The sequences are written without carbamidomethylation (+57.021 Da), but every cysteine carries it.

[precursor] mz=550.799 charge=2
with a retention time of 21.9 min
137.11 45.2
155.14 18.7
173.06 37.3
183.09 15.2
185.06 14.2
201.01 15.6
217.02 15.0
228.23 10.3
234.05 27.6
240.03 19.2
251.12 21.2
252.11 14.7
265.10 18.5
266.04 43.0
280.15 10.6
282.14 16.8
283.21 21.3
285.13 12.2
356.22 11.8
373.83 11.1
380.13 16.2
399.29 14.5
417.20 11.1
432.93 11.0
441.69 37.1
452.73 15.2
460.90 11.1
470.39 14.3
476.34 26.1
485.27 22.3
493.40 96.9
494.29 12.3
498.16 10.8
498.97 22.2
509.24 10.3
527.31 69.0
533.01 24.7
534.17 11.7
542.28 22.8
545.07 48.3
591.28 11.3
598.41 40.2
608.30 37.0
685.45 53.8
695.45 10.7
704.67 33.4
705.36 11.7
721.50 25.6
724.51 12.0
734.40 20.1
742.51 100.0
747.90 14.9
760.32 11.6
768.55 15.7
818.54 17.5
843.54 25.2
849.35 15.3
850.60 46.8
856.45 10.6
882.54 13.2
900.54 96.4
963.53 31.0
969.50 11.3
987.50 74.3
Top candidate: LSGTGSAGATIR[+10.0083]
Probability correct: 99%
Mods: a heavy SILAC label on R12
Calculated monoisotopic mass: 1099.5861 Da
Explained intensity: 37%
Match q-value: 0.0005
From protein: Phosphoglucomutase-1 (PGM1, P36871)
Protein positions: 504-515
Taxon: Homo sapiens
Order taken from the database: T10-I11
Peak assignments:
137.11 45.2 "unassigned"
155.14 18.7 "unassigned"
173.06 37.3 "a2"
183.09 15.2 "b2-H2O"
185.06 14.2 "y1"
201.01 15.6 "unassigned"
217.02 15.0 "unassigned"
228.23 10.3 "unassigned"
234.05 27.6 "unassigned"
240.03 19.2 "unassigned"
251.12 21.2 "unassigned"
252.11 14.7 "unassigned"
265.10 18.5 "unassigned"
266.04 43.0 "unassigned"
280.15 10.6 "unassigned"
282.14 16.8 "unassigned"
283.21 21.3 "unassigned"
285.13 12.2 "unassigned"
356.22 11.8 "unassigned"
373.83 11.1 "unassigned"
380.13 16.2 "unassigned"
399.29 14.5 "y3"
417.20 11.1 "unassigned"
432.93 11.0 "unassigned"
441.69 37.1 "unassigned"
452.73 15.2 "unassigned"
460.90 11.1 "unassigned"
470.39 14.3 "y4"
476.34 26.1 "unassigned"
485.27 22.3 "b6-H2O"
493.40 96.9 "unassigned"
494.29 12.3 "unassigned"
498.16 10.8 "unassigned"
498.97 22.2 "unassigned"
509.24 10.3 "unassigned"
527.31 69.0 "y5"
533.01 24.7 "unassigned"
534.17 11.7 "unassigned"
542.28 22.8 "unassigned"
545.07 48.3 "unassigned"
591.28 11.3 "unassigned"
598.41 40.2 "y6"
608.30 37.0 "unassigned"
685.45 53.8 "y7"
695.45 10.7 "unassigned"
704.67 33.4 "unassigned"
705.36 11.7 "unassigned"
721.50 25.6 "unassigned"
724.51 12.0 "unassigned"
734.40 20.1 "unassigned"
742.51 100.0 "y8"
747.90 14.9 "unassigned"
760.32 11.6 "unassigned"
768.55 15.7 "unassigned"
818.54 17.5 "unassigned"
843.54 25.2 "y9"
849.35 15.3 "unassigned"
850.60 46.8 "unassigned"
856.45 10.6 "unassigned"
882.54 13.2 "y10-H2O"
900.54 96.4 "y10"
963.53 31.0 "unassigned"
969.50 11.3 "y11-H2O"
987.50 74.3 "y11"

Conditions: The sample material stems from Homo sapiens. The enzyme used for digestion was trypsin. Peptides were fragmented with HCD and the spectra were recorded on Orbitrap Ascend. MS2 resolution: low (0.5 m/z tolerance).